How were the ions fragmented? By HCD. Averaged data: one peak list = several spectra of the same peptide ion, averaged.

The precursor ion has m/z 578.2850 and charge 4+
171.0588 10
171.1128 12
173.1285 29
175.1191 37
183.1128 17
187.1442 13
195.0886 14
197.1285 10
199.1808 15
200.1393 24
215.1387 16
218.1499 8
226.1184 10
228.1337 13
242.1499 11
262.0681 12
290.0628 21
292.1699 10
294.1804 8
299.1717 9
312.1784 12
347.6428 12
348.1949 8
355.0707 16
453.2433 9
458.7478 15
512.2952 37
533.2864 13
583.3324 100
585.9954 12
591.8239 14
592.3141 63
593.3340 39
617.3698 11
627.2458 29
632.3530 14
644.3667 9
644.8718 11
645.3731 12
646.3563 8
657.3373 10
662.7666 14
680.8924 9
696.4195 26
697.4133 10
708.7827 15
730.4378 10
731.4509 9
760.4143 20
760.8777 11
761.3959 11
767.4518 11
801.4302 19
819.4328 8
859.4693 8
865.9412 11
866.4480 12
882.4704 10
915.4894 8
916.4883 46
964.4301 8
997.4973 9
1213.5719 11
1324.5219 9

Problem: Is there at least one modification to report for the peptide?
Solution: Reportable modification: yes; dioxidation on C5.

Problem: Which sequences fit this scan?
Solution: ALYPC(+31.99)PLHGISEDDAIASIHR [firm]

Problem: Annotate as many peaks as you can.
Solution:
y1	175.1191
y5++	292.1699
y2	312.1784
b3	348.1949
y4	512.2952
y5	583.3324
y6	696.4195
y6 M+1	697.4133
y14++	760.8777
y7	767.4518
y16++	865.9412
y16++ M+1	866.4480
y8	882.4704
y9	997.4973
y11	1213.5719

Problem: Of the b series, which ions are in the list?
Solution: b3.